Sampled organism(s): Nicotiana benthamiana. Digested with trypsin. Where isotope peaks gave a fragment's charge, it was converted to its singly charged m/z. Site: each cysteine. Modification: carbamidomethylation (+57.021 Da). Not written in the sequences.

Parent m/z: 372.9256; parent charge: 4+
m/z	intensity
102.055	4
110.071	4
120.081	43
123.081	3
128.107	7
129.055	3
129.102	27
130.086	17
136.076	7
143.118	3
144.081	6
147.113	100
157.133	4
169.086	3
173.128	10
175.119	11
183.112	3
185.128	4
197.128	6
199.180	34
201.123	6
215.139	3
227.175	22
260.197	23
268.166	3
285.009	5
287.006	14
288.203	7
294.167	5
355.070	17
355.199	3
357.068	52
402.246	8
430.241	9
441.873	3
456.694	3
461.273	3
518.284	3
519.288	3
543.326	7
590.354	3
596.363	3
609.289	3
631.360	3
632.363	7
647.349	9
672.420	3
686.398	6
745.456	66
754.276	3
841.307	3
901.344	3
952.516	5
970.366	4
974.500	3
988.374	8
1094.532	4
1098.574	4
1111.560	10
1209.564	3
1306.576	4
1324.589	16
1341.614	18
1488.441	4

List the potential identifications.
FDDHDRDSVNLR, probability 0.99

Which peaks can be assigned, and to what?
imm. H: 110.071
imm. F: 120.081
y(1): 175.119
y(2): 288.203
y(3): 402.246
y(7)²⁺: 430.241
b(7): 901.344
b(8)-H2O: 970.366
y(8): 974.500
b(8): 988.374
y(9)-NH3: 1094.532
y(9): 1111.560
y(10)-NH3: 1209.564
y(11)-NH3: 1324.589
y(11): 1341.614

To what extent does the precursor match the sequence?
Taking 372.9261 as the calculated m/z, the error equals -1.4 ppm.

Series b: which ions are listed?
b7 and b8.

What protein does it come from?
Uncharacterized protein LOC104247612 isoform X1 (LOC104247612, A0A1U7YJ38, Nicotiana sylvestris), residues 201 to 212.